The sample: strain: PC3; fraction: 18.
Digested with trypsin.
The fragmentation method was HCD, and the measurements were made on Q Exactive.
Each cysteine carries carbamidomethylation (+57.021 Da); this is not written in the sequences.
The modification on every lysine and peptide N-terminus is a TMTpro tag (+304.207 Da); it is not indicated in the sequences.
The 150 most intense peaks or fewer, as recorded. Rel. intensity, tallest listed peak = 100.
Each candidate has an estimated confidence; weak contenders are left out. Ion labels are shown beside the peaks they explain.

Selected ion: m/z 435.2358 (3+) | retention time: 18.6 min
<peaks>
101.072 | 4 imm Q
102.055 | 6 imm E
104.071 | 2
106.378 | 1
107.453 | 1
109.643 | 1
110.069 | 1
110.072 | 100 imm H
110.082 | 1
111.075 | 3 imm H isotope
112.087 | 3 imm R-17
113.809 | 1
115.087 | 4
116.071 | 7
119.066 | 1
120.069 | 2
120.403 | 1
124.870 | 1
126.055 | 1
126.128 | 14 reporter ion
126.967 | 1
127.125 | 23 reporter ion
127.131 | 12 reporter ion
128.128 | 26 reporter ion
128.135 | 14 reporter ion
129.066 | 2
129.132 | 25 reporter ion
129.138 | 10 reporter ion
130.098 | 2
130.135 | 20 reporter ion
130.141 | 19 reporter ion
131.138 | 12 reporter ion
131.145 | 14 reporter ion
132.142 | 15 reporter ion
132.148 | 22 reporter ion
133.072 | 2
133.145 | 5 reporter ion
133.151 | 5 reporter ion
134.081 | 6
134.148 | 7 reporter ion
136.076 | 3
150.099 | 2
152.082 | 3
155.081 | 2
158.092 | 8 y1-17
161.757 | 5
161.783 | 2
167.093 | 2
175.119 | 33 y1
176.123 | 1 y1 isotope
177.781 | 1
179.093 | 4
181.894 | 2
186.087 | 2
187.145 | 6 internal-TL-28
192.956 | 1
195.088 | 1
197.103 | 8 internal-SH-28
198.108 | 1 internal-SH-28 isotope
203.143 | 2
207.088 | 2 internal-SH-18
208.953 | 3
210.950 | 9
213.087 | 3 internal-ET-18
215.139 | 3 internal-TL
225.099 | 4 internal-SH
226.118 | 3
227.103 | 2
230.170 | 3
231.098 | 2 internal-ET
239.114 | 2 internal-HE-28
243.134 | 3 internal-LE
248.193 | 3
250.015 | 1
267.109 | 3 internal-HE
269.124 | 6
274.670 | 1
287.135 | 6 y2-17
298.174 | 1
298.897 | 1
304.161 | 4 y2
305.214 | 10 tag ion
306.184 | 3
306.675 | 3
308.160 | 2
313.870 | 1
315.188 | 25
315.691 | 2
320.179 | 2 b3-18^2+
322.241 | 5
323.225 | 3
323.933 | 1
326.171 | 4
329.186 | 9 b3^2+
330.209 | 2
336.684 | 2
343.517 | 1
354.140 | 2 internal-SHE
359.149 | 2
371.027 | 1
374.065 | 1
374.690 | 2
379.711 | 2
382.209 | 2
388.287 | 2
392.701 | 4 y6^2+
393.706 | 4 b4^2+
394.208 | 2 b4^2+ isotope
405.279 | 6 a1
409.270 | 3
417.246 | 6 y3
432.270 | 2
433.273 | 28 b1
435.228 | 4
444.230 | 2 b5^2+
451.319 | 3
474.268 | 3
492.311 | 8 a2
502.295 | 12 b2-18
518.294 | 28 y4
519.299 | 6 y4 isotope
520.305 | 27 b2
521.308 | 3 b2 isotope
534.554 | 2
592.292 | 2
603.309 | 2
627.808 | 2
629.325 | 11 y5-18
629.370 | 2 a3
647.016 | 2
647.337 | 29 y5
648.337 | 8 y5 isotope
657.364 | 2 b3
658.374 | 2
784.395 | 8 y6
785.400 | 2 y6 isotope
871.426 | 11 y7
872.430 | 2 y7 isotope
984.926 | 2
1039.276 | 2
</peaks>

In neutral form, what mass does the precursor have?
It is 1302.686 Da, since (m/z − 1.00728) × 3 gives that value.

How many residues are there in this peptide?
8 residues long.

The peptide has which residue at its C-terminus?
Arginine, i.e. R.

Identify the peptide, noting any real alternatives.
{"QSHETLER": "confident, 99%"}

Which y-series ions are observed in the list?
y1, y2, y3, y4, y5, y6 and y7.

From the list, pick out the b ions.
b1, b2, b3, b4 and b5.

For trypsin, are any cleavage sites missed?
Missed sites: 0.

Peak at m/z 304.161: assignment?
For m/z 304.161, the assignment is y2: the last 2 residues (ER), charge 1+.